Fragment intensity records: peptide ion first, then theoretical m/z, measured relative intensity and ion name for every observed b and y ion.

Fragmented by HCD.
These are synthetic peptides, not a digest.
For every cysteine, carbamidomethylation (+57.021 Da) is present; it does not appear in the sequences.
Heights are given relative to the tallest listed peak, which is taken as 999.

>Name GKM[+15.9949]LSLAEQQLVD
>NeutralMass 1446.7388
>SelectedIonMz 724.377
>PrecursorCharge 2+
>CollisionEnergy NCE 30
- 134.045 (80) = y1
- 186.124 (290) = b2
- 233.113 (679) = y2
- 333.159 (140) = b3
- 346.197 (80) = y3
- 423.723 (90) = b8(2+)
- 446.243 (350) = b4
- 474.256 (110) = y4
- 487.752 (340) = b9(2+)
- 533.275 (310) = b5
- 551.782 (999) = b10(2+)
- 602.314 (70) = y5
- 608.324 (500) = b11(2+)
- 646.359 (370) = b6
- 657.858 (110) = b12(2+)
- 717.396 (380) = b7
- 846.439 (290) = b8
- 974.498 (270) = b9
- 1102.556 (599) = b10
- 1115.594 (70) = y10
- 1215.640 (400) = b11

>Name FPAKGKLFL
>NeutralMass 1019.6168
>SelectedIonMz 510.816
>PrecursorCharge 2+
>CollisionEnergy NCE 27
- 132.102 (90) = y1
- 245.128 (130) = b2
- 279.170 (150) = y2
- 316.166 (50) = b3
- 353.237 (20) = y6(2+)
- 371.734 (250) = b7(2+)
- 388.755 (40) = y7(2+)
- 437.281 (999) = y8(2+)
- 444.261 (30) = b4
- 445.268 (270) = b8(2+)
- 501.282 (20) = b5
- 577.371 (130) = y5
- 629.377 (50) = b6
- 705.466 (120) = y6
- 742.461 (210) = b7
- 776.503 (280) = y7
- 873.556 (120) = y8
- 889.529 (30) = b8

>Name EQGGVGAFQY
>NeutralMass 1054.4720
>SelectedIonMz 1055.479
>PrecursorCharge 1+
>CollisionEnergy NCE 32
- 258.108 (586) = b2
- 310.140 (999) = y2
- 315.130 (138) = b3
- 372.151 (482) = b4
- 457.208 (482) = y3
- 471.220 (586) = b5
- 528.241 (241) = b6
- 599.278 (792) = b7
- 684.335 (138) = y6
- 746.347 (276) = b8

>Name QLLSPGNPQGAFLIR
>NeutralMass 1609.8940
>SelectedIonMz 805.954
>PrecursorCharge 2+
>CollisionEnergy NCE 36
- 175.119 (160) = y1
- 242.150 (330) = b2
- 288.203 (40) = y2
- 355.234 (270) = b3
- 401.287 (50) = y3
- 442.266 (30) = b4
- 451.266 (100) = y8(2+)
- 548.355 (60) = y4
- 585.325 (60) = y11(2+)
- 619.393 (40) = y5
- 676.414 (210) = y6
- 804.473 (70) = y7
- 901.525 (829) = y8
- 1015.568 (80) = y9
- 1072.590 (160) = y10
- 1169.643 (999) = y11
- 1256.675 (420) = y12
- 1369.759 (230) = y13
- 1482.843 (20) = y14

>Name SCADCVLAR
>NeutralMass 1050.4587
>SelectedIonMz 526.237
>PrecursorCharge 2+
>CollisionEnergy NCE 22
- 175.119 (60) = y1
- 246.156 (150) = y2
- 248.070 (629) = b2
- 319.107 (140) = b3
- 359.240 (130) = y3
- 402.705 (10) = y7(2+)
- 434.134 (70) = b4
- 458.309 (70) = y4
- 482.721 (200) = y8(2+)
- 594.165 (20) = b5
- 618.339 (140) = y5
- 693.233 (40) = b6
- 733.366 (370) = y6
- 804.403 (999) = y7
- 806.317 (40) = b7
- 877.354 (20) = b8

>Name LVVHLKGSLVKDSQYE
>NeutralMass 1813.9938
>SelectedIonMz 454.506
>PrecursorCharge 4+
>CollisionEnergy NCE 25
- 148.060 (999) = y1
- 213.160 (350) = b2
- 311.124 (330) = y2
- 312.228 (30) = b3
- 345.737 (10) = b6(2+)
- 417.763 (30) = b8(2+)
- 430.603 (20) = b12(3+)
- 449.287 (50) = b4
- 459.614 (80) = b13(3+)
- 474.305 (150) = b9(2+)
- 502.300 (130) = b14(3+)
- 523.840 (140) = b10(2+)
- 534.954 (30) = y14(3+)
- 556.654 (40) = b15(3+)
- 562.371 (40) = b5
- 587.887 (20) = b11(2+)
- 645.401 (30) = b12(2+)
- 688.917 (40) = b13(2+)
- 690.466 (20) = b6
- 752.946 (260) = b14(2+)
- 769.336 (20) = y6
- 834.520 (50) = b8
- 947.604 (20) = b9
- 1046.672 (20) = b10